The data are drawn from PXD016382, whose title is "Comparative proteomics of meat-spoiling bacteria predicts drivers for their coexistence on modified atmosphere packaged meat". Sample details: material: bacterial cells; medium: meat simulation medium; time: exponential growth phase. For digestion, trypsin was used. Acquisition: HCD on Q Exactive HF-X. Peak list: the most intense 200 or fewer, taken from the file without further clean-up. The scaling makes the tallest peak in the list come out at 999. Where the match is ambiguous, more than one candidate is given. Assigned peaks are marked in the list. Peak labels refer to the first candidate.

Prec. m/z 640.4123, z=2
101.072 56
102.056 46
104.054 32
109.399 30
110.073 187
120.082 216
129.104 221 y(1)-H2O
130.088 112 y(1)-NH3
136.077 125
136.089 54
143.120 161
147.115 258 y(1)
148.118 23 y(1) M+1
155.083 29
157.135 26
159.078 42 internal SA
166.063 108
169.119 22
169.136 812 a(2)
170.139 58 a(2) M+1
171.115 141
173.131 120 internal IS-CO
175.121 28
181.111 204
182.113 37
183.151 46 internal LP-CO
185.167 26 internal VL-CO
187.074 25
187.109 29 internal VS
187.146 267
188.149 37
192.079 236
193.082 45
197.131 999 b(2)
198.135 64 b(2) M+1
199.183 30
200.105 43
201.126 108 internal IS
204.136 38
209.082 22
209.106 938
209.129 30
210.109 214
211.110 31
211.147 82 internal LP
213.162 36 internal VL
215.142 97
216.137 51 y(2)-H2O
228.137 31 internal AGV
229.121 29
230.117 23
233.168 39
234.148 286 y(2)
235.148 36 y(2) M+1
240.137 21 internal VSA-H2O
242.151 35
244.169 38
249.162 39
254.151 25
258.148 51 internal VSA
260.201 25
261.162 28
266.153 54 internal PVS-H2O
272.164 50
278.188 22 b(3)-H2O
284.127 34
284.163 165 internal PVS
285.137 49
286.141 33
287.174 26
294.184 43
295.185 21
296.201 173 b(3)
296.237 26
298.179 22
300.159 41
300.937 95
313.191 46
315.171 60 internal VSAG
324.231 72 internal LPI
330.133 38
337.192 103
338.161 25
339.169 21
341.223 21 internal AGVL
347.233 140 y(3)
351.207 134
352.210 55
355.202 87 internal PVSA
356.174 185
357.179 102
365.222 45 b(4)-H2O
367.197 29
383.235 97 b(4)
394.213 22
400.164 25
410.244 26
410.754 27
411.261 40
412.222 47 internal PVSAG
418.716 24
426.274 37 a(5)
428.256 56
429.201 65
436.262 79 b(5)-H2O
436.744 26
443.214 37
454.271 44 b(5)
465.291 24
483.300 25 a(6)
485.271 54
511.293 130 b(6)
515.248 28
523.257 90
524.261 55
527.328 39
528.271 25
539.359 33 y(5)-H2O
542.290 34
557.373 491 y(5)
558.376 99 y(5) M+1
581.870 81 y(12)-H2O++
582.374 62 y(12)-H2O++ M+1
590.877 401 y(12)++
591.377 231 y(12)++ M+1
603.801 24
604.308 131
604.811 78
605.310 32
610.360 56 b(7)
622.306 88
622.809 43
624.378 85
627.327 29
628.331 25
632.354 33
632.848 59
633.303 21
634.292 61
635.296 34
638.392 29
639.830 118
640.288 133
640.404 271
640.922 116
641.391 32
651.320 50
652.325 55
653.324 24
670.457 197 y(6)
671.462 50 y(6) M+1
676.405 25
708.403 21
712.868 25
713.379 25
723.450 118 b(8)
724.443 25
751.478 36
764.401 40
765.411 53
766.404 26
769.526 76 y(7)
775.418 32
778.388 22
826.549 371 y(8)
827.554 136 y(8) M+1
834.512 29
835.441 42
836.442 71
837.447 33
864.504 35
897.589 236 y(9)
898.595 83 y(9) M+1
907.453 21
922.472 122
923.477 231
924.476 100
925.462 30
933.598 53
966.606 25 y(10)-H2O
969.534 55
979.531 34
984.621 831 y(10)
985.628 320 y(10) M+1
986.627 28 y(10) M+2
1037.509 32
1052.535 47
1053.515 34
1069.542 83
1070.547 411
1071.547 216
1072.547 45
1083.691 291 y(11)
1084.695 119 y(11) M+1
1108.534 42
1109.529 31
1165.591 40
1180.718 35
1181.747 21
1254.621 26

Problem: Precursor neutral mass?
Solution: The m/z less the proton mass (1.00728), all multiplied by 2, is 1278.810 Da.

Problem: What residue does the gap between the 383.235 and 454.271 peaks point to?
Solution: The gap comes to 71.036. The residue that fits is alanine (A), residue mass 71.037.

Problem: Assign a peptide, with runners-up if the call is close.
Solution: VPVSAGVLPIISK
Confidence: 0.99